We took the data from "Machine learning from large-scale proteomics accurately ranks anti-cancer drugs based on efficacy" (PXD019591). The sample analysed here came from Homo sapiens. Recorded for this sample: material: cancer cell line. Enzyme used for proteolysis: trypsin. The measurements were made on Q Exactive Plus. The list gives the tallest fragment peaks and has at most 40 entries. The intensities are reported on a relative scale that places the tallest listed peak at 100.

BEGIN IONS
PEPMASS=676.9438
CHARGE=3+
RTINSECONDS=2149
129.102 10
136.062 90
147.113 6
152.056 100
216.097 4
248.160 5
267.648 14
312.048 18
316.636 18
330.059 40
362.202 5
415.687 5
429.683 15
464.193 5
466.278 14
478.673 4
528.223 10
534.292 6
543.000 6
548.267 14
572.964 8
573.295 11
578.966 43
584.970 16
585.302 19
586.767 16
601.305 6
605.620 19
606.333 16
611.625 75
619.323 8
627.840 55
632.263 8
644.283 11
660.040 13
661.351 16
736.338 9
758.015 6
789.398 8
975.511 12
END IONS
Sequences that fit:
1. T[+79.9663]RS[+79.9663]RS[+79.9663]PESQVIGENTK (highly likely)
Elemental formula: C72H128N25O37P3 | Monoisotopic mass: 2027.8116 Da | Share of listed intensity explained: 12% | Bonds covered: 7 of 15 | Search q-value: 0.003 | Precursor neutral mass: 2027.810 Da
Matched peaks: 147.113 = y1, 248.160 = y2, 362.202 = y3, 548.267 = y5, 661.351 = y6, 975.511 = y9, 601.305 = y11++, 129.102 = y1-H2O, 478.673 = b7-H3PO4++, 644.283 = prec-H3PO4+++